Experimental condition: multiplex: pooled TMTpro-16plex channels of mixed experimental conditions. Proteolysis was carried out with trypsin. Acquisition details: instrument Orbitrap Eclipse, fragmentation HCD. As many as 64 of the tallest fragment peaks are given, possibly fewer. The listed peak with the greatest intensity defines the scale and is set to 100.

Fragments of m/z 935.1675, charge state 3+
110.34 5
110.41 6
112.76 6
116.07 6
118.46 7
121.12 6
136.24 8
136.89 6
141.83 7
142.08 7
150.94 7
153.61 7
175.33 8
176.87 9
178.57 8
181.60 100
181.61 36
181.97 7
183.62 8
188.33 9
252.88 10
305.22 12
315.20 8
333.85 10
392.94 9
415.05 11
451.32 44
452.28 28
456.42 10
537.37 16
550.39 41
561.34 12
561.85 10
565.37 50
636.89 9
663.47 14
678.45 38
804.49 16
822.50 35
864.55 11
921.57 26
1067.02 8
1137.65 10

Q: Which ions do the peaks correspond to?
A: 451.32 is y1 +K(tmtpro) | 550.39 is y2 +V | 663.47 is y3 +L | 864.55 is y5 +SN | 452.28 is b1 +(tmtpro)-F | 565.37 is b2 +I | 678.45 is b3 +I | 822.50 is b5 +GS | 921.57 is b6 +V | 1137.65 is b8 +SE | 804.49 is b5-H2O | 537.37 is a2 | 305.22 is intact tag

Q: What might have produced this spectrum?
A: (tmtpro)-FIIGSVSEDNSEDEISNLVK(tmtpro) (99%)

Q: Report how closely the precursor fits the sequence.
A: The expected m/z is 935.1667, making the error +0.8 ppm.

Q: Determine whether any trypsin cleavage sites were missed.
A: No missed cleavages.